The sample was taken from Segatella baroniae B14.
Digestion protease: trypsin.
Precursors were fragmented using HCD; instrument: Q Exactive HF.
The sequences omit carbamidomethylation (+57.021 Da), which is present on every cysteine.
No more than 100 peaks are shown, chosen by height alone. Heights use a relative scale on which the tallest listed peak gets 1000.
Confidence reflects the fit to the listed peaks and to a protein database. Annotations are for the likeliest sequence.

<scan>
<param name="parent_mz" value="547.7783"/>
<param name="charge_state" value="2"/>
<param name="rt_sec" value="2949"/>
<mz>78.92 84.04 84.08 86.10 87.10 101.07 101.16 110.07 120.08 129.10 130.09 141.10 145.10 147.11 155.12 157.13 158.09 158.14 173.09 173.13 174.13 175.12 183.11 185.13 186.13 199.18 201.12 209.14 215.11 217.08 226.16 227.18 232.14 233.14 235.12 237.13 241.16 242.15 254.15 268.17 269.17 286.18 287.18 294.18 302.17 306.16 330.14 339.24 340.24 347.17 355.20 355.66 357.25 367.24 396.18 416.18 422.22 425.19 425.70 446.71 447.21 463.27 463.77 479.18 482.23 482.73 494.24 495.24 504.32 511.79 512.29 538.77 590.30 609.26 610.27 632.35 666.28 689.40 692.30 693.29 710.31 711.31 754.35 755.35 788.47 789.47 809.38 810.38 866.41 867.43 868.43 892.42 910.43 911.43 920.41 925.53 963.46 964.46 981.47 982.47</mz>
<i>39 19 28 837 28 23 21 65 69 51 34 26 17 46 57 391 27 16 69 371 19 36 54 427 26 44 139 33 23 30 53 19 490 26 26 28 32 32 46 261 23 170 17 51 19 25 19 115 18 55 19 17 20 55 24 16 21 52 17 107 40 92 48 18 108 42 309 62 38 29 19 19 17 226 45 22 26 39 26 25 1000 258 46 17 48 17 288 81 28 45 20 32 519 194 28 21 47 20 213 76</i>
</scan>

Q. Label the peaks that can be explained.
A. {"175.12": "y1 +R", "232.14": "y2 +G", "347.17": "y3 +D", "494.24": "y4 +F", "609.26": "y5 +D", "710.31": "y6 +T", "355.66": "y6²⁺", "809.38": "y7 +V", "910.43": "y8 +T", "981.47": "y9 +A", "185.13": "b2 +IA", "286.18": "b3 +T", "158.09": "y1-NH3", "215.11": "y2-NH3", "330.14": "y3-NH3", "692.30": "y6-H2O", "693.29": "y6-NH3", "892.42": "y8-H2O", "446.71": "y8-H2O²⁺", "963.46": "y9-H2O", "482.23": "y9-H2O²⁺", "268.17": "b3-H2O", "367.24": "b4-H2O", "157.13": "a2", "538.77": "p-H2O²⁺", "145.10": "int AT-CO", "173.09": "int AT", "173.13": "int TV-CO", "183.11": "int TV-H2O", "201.12": "int TV", "217.08": "int TD", "302.17": "int TVT", "479.18": "int TDFD", "86.10": "immonium L/I", "120.08": "immonium F", "87.10": "immonium L/I M+1", "158.14": "a2 M+1", "174.13": "int TV-CO M+1", "186.13": "b2 M+1", "233.14": "y2 M+1", "269.17": "b3-H2O M+1", "287.18": "b3 M+1", "447.21": "y8-H2O²⁺ M+1", "482.73": "y9-H2O²⁺ M+1", "495.24": "y4 M+1", "610.27": "y5 M+1", "711.31": "y6 M+1", "810.38": "y7 M+1", "911.43": "y8 M+1", "964.46": "y9-H2O M+1", "982.47": "y9 M+1"}

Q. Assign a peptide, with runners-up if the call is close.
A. IATVTDFDGR [confident]
Likely interfering peptide: APHVNAPLFK, charge 2, m/z 547.31; its peaks: y1 147.11, y2 294.18, b3 306.16, y4 504.32, b6 590.30, y6 689.40, y7 788.47, y8 925.53